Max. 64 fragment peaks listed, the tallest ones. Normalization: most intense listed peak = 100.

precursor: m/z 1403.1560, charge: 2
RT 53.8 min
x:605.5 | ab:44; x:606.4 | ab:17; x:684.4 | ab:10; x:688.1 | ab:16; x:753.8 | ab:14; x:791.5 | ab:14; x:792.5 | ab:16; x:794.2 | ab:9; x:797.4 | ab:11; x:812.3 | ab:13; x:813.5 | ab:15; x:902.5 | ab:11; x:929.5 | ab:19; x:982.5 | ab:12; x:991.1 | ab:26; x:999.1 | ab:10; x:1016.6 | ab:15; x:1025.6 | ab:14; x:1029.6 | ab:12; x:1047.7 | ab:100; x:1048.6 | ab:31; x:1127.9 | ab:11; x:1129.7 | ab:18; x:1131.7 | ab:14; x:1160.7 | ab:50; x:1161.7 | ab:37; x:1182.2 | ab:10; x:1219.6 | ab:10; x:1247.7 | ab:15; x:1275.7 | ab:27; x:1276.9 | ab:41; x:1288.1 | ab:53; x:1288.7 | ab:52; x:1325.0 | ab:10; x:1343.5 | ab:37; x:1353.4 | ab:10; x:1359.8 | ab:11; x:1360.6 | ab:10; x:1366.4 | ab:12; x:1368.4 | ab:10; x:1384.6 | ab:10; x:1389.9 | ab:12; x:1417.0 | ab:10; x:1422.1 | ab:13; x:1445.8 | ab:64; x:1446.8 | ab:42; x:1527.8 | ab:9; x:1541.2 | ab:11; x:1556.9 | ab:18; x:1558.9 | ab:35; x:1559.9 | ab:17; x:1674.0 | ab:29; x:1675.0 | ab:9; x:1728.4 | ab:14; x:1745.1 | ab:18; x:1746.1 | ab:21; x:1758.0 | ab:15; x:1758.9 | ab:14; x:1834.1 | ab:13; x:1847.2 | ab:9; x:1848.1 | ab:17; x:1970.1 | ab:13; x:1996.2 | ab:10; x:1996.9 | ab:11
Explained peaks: y5 at 605.5, y7 at 791.5, y10 at 1047.7, y11 at 1160.7, y12 at 1275.7, y14 at 1445.8, y15 at 1558.9, y16 at 1674.0, y17 at 1745.1, y24^2 at 1288.1, b11 at 1247.7, y8-NH3 at 902.5, y10-H2O at 1029.6, b7-H2O at 813.5, a11 at 1219.6, y5 iso1 at 606.4, y10 iso1 at 1048.6, y11 iso1 at 1161.7, y14 iso1 at 1446.8, y15 iso1 at 1559.9, y16 iso1 at 1675.0, y17 iso1 at 1746.1
ID: TEPMAWN[Deamidated]ETADLGLDIGAQGEPLGYR
Conf.: weak, 45%
Not ruled out: TEPMAWNETADLGLDIGAQ[Deamidated]GEPLGYR [very weak, 25%]
The site of the modification is ambiguous.
Neutral mass: 2804.297 Da

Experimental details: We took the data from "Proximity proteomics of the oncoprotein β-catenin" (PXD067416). The sample was prepared from Homo sapiens. Sample conditions: strain: HEK293T; material: cells, streptavidin pull-down of biotinylated proteins; genotype: BioID-CTNNB1 fusion, transient; treatment: biotin; dose: 50 µM biotin; time: 18 h biotin labelling; medium: DMEM with 10% fetal bovine serum. The proteins were cleaved with trypsin. Fragmentation was carried out by CID, with LTQ Orbitrap Velos as the instrument. Fragments were measured at unit resolution, so match them within 0.5 m/z.